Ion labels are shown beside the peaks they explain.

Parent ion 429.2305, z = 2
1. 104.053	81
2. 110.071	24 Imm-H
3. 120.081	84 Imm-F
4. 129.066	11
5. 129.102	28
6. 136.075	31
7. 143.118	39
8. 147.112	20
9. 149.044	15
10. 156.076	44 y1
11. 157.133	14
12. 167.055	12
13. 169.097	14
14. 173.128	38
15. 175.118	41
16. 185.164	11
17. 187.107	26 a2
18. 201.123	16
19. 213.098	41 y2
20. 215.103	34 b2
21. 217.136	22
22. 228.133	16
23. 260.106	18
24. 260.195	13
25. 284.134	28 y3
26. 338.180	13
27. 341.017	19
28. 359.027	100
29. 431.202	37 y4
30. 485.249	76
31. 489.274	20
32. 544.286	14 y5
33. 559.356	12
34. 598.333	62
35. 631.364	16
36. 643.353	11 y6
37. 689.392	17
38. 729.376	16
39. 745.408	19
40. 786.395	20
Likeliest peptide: VDVIFAGH [0.99]
Error: +2.5 ppm
Explained intensity: 29%
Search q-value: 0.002

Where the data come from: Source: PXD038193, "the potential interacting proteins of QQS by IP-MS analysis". The sample was taken from Arabidopsis thaliana. Sample details: material: anthers; time: flower stage 12-15; genotype: wild type; extract: anti-FLAG immunoprecipitation. Peptides were produced with trypsin as the protease. Instrument: LTQ, HCD.